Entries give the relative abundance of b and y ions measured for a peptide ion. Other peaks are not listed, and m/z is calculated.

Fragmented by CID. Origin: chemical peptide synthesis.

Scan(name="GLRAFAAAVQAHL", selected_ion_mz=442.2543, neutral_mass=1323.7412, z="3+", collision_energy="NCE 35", peaks=[(132.102, 2, "y1"), (171.113, 5, "b2"), (199.629, 1, "b4++"), (234.632, 5, "y4++"), (269.161, 5, "y2"), (273.163, 1, "b5++"), (284.166, 33, "y5++"), (308.682, 7, "b6++"), (319.685, 23, "y6++"), (327.214, 5, "b3"), (340.198, 30, "y3"), (344.200, 30, "b7++"), (355.203, 27, "y7++"), (379.719, 98, "b8++"), (390.722, 9, "y8++"), (398.251, 14, "b4"), (429.253, 100, "b9++"), (468.257, 78, "y4"), (493.283, 38, "b10++"), (499.775, 1, "y10++"), (528.801, 4, "b11++"), (545.319, 21, "b5"), (567.325, 76, "y5"), (577.825, 31, "y11++"), (597.331, 33, "b12++"), (616.357, 18, "b6"), (634.367, 4, "y12++"), (638.362, 28, "y6"), (687.394, 24, "b7"), (709.399, 6, "y7"), (758.431, 37, "b8"), (780.436, 2, "y8"), (857.499, 3, "b9")])

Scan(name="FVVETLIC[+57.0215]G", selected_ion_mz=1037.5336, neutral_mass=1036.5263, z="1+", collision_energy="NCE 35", peaks=[(475.255, 5, "b4"), (563.286, 4, "y5"), (576.303, 5, "b5"), (689.387, 55, "b6"), (692.328, 3, "y6"), (791.397, 3, "y7"), (802.471, 100, "b7"), (962.502, 57, "b8")])

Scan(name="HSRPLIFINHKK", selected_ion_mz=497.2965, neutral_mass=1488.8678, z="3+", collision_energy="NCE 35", peaks=[(147.113, 6, "y1"), (275.208, 8, "y2"), (296.172, 6, "b5++"), (352.714, 19, "b6++"), (381.199, 21, "b3"), (393.735, 8, "y6++"), (412.267, 15, "y3"), (426.248, 15, "b7++"), (450.277, 6, "y7++"), (478.252, 6, "b4"), (482.790, 29, "b8++"), (526.310, 8, "y4"), (539.811, 17, "b9++"), (555.345, 4, "y9++"), (591.336, 10, "b5"), (608.341, 35, "b10++"), (633.396, 4, "y10++"), (639.394, 10, "y5"), (672.388, 100, "b11++"), (676.912, 37, "y11++"), (704.420, 13, "b6"), (786.462, 12, "y6"), (851.489, 6, "b7"), (964.573, 4, "b8"), (1078.616, 10, "b9")])

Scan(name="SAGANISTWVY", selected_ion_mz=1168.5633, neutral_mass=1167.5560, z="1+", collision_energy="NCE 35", peaks=[(514.262, 14, "b6"), (568.277, 1, "y4"), (601.294, 6, "b7"), (655.309, 5, "y5"), (702.342, 7, "b8"), (768.393, 3, "y6"), (882.436, 3, "y7"), (888.421, 50, "b9"), (953.473, 1, "y8"), (987.489, 100, "b10"), (1010.494, 2, "y9")])